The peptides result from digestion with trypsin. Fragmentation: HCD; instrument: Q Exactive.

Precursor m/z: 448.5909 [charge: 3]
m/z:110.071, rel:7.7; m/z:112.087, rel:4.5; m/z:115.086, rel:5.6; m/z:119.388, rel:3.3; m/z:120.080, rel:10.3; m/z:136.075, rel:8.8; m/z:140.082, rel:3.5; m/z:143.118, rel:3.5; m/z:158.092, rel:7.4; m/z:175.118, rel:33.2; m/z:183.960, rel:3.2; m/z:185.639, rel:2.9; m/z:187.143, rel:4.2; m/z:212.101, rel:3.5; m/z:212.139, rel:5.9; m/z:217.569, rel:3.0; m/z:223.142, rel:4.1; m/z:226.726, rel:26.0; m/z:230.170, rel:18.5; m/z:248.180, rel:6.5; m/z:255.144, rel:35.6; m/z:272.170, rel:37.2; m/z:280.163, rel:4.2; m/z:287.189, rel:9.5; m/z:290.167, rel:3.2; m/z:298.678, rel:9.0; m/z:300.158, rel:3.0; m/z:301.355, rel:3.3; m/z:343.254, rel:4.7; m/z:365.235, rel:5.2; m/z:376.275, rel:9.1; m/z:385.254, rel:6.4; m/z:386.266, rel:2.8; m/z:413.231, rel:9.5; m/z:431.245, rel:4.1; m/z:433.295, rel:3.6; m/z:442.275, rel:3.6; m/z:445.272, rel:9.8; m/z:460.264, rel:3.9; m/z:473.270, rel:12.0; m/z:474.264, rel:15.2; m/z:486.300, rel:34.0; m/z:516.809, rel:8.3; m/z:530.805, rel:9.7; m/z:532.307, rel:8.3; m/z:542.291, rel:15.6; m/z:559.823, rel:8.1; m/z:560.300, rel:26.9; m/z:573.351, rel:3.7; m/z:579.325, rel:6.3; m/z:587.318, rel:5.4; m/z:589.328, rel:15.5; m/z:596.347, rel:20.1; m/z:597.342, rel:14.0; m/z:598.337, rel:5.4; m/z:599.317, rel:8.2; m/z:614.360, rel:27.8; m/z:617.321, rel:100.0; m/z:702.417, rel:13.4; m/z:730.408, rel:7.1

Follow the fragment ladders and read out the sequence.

Precursor: m/z 448.5909; charge: 3+; neutral mass: 1342.751 Da.

Stepping through the y ions from the C-terminus, beginning from water plus a proton (19.018):
y1 175.118: +156.100 = R
y2 272.170: +97.052 = P
y3 385.254: +113.084 = L/I
y4 486.300: +101.046 = T
y5 614.360: +128.060 = Q
MH+ - last y ion: 729.40 = unidentified residues

With a proton (1.007) as the starting point, the b ladder from the N-terminus reads:
b1 287.189: +286.182 = G with the terminal +229.16
b2 473.270: +186.081 = W
b3 560.300: +87.030 = S
b4 617.321: +57.021 = G
b5 730.408: +113.087 = L/I

Calculated mass 1342.756 Da; matched peptide [TMT6plex]-GWSGIQTIPR. The steps do not tell L from I, so the letters chosen there are not shown by the ladders.

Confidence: firm
Fragment ions:
112.087: imm. R-NH3
158.092: y1-NH3+
175.118: y1+
230.170: tag ion
255.144: y2-NH3+
272.170: y2+
287.189: b1+
298.678: y5-H2O++
385.254: y3+
445.272: a2+
473.270: b2+
486.300: y4+
532.307: a3+
542.291: b3-H2O+
560.300: b3+
589.328: a4+
596.347: y5-H2O+
597.342: y5-H2O+ isotope
598.337: y5-H2O+ 2nd isotope
599.317: b4-H2O+
614.360: y5+
617.321: b4+
702.417: a5+
730.408: b5+